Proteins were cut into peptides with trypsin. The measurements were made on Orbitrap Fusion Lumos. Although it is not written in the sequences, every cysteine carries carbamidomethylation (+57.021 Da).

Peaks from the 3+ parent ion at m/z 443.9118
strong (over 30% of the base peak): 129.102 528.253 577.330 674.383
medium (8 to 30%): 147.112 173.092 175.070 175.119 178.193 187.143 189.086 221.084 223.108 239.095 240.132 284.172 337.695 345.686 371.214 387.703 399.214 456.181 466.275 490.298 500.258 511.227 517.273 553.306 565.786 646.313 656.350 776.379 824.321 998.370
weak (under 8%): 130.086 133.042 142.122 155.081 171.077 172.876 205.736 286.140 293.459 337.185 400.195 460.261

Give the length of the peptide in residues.
The peptide has 11 residues.

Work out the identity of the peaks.
- 175.119: y_1
- 286.140: internal-PST
- 337.695: y_6 2+
- 371.214: a_3
- 399.214: b_3
- 490.298: y_4
- 500.258: a_4
- 511.227: b_4-NH3
- 528.253: b_4
- 577.330: y_5
- 656.350: b_5
- 674.383: y_6

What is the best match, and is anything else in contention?
  RNQEKPSTLTR, almost certain

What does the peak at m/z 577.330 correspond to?
The ion y_5 accounts for m/z 577.330: the last 5 residues (STLTR), charge 1+.

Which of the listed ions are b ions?
b3, b4 and b5.

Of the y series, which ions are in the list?
y1, y4, y5 and y6.